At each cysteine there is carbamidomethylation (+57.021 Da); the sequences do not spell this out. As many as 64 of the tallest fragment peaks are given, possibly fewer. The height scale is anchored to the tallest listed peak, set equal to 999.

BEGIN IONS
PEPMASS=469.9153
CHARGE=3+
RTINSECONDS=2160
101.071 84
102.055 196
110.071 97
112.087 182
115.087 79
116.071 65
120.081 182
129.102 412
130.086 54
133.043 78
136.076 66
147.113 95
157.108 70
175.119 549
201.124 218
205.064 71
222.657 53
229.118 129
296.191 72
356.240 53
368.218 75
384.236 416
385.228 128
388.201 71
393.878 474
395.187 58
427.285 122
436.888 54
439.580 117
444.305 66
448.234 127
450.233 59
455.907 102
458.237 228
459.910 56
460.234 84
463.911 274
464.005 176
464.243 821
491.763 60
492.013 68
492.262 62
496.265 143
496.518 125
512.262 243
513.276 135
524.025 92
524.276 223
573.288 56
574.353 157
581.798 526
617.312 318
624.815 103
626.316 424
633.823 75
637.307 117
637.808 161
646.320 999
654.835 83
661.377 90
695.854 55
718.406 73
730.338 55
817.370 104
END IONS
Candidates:
* VERQCGSFLRR, 0.99
Molecular formula: C58H98N22O17S; Calculated monoisotopic mass: 1406.7201 Da; Error: +2.8 ppm; Intensity explained: 60%; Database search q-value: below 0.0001; Measured neutral mass: 1406.724 Da; Order not shown by the fragments: L9-R10
Fragment matches:
| m/z | ion |
|---|---|
| 175.12 | y1 |
| 444.31 | y3 |
| 222.66 | y3^2 |
| 296.19 | y4^2 |
| 368.22 | y6^2 |
| 448.23 | y7^2 |
| 512.26 | y8^2 |
| 393.88 | y9^3 |
| 654.84 | y10^2 |
| 229.12 | b2 |
| 513.28 | b4 |
| 730.34 | b6 |
| 817.37 | b7 |
| 617.31 | b10^2 |
| 157.11 | y1-18 |
| 427.29 | y3-17 |
| 574.35 | y4-17 |
| 661.38 | y5-17 |
| 718.41 | y6-17 |
| 581.80 | y9-17^2 |
| 646.32 | y10-17^2 |
| 201.12 | a2 |
| 463.91 | precursor-18^3 |
| 464.24 | precursor-17^3 |
| 101.07 | immonium Q |
| 102.06 | immonium E |
| 112.09 | immonium R-17 |
| 120.08 | immonium F |
| 133.04 | immonium C(cam) |

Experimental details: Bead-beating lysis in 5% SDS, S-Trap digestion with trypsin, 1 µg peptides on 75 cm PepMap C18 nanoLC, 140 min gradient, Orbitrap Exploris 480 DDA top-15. The sample: material: tempeh; extract: SDS lysate, S-Trap tryptic peptides. Enzymatic digestion was performed using trypsin. The measurements used Orbitrap Exploris 480 as the mass spectrometer and HCD for fragmentation.